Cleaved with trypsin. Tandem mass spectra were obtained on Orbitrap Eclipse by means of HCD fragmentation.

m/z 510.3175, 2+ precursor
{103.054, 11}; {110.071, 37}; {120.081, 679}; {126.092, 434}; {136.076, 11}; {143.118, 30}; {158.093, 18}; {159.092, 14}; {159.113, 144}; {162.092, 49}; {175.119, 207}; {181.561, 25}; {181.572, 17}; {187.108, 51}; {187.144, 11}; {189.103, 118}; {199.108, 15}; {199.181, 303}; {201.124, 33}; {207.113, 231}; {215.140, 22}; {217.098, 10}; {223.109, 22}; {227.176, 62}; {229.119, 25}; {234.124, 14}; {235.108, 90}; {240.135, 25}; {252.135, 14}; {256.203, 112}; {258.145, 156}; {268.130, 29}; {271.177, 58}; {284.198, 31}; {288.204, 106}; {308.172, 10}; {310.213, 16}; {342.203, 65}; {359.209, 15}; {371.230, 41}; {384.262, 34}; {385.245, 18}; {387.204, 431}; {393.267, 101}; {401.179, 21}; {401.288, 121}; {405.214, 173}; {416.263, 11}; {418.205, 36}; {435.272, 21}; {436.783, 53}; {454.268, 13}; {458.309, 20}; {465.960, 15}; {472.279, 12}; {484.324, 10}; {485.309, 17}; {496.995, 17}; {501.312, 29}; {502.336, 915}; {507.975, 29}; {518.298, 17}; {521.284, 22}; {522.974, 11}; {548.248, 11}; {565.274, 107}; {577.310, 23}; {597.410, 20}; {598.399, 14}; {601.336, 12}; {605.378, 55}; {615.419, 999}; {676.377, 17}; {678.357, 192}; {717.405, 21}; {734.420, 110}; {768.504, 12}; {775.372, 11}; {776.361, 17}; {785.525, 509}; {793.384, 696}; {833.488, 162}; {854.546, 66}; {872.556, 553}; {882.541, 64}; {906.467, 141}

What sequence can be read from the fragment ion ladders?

From precursor m/z 510.3175 and charge 2+, the neutral mass comes to 1018.620 Da.

From a start of water plus a proton (19.018), the y ions read from the C-terminal end:
y1 175.119: +156.101 = R
y2 288.204: +113.085 = L/I
y3 401.288: +113.084 = L/I
y4 502.336: +101.048 = T
y5 615.419: +113.083 = L/I
y? 785.525: +170.106 = perhaps A + V, or G + L/I (order unknown)
y? 872.556: +87.031 = S
Between the last y ion and the whole peptide (MH+): 147.07 = F

The b ladder begins at 1.007 (a proton) and is read from the N-terminus:
b2 235.108: +234.101 = perhaps A + Y, or F + S, or H + P (order unknown)
b? 405.214: +170.106 = perhaps A + V, or G + L/I (order unknown)
b? 518.298: +113.084 = L/I

Combined: FS{170.106}LTLLR. These steps give only the mass of each gap. Leu and Ile weigh the same, so both are written L.

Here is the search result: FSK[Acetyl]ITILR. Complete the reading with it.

Gap 170.106 -> K[Acetyl] (170.106)
Its calculated mass is 1018.618 Da, and the precursor gives 1018.620.

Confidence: near certain, 99%
Peak identities: {"120.081": "imm F", "126.092": "imm K(ac)-NH3", "143.118": "imm K(ac)", "158.093": "y1-NH3", "175.119": "y1", "187.144": "int(IT-CO)", "207.113": "a2", "215.140": "int(IT)", "217.098": "b2-H2O", "235.108": "b2", "240.135": "int(SK[Acetyl]-H2O)", "256.203": "int(K[Acetyl]I-CO)", "258.145": "int(SK[Acetyl])", "271.177": "y2-NH3", "284.198": "int(K[Acetyl]I)", "288.204": "y2", "371.230": "int(SK[Acetyl]I)", "384.262": "y3-NH3", "385.245": "int(K[Acetyl]IT)", "387.204": "b3-H2O", "393.267": "y6++", "401.288": "y3", "405.214": "b3", "436.783": "y7++", "472.279": "int(SK[Acetyl]IT)", "484.324": "y4-H2O", "485.309": "y4-NH3", "501.312": "prec-H2O++", "502.336": "y4", "518.298": "b4", "597.410": "y5-H2O", "598.399": "y5-NH3", "601.336": "b5-H2O", "615.419": "y5", "768.504": "y6-NH3", "785.525": "y6", "854.546": "y7-H2O", "872.556": "y7"}
Apparently also in the isolation window: IIDLFNER, charge 2, m/z 510.28; its peaks: b2 227.176, b3 342.203, y3 418.205, y4 565.274, y5 678.357, y6 793.384, y7 906.467